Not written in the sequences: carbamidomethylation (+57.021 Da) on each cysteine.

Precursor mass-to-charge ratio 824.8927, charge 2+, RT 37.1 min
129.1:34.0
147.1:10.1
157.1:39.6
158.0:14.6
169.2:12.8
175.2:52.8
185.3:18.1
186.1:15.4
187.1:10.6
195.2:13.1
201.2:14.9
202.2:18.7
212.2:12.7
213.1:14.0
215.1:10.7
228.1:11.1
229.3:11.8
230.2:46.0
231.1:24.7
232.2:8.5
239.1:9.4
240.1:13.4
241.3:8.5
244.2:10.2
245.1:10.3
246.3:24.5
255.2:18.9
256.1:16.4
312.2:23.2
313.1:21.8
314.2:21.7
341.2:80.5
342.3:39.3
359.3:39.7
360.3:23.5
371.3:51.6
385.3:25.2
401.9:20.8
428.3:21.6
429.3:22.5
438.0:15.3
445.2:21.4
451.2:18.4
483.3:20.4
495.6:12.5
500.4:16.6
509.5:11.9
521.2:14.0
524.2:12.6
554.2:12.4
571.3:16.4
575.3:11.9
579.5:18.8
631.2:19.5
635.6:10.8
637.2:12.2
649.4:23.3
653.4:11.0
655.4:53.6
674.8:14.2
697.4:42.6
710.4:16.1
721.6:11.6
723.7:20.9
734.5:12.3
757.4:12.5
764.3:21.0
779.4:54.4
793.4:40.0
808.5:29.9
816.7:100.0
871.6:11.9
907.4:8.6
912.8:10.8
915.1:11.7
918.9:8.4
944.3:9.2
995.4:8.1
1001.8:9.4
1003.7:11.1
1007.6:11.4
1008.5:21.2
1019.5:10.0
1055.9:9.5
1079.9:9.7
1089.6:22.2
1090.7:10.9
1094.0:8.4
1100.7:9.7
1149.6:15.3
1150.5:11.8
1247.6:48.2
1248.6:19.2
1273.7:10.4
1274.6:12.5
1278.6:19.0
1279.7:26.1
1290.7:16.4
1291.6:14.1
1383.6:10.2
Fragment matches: y1 +R 175.2, y2 +A 246.3, y3 +I 359.3, y10 1149.6, y11 +E 1278.6, y12^2+ +D 697.4, b3 +RVD 371.3, b4 +E 500.4, b11 1290.7, y1-18 157.1, y3-18 341.2, b2-17 239.1, b4-17 483.3, b6-18 710.4, a1 129.1, a2 or y2-18 228.1, y10 M+1 1150.5, b11 M+1 1291.6
Interpretation: RVDEMPMTQSDIAR
Estimated probability: 0.99
Not ruled out: -
Modifications: none; Chemical formula: C66H113N21O24S2; Mass error: -0.0 ppm; Matched intensity: 26%; From protein: Adenylosuccinate synthetase (purA, A0QQH7); Residues: 353-366; Organism: Mycolicibacterium smegmatis; Precursor neutral mass: 1647.771 Da

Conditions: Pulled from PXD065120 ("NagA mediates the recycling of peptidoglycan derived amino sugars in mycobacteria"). Sampled organism(s): Mycolicibacterium smegmatis. Recorded for this sample: material: whole cells; medium: Middlebrook 7H9; time: mid-exponential phase (OD600 0.8); genotype: wild type. The peptides result from digestion with trypsin. For these measurements the instrument was Orbitrap Fusion. Fragment tolerance: 0.5 m/z.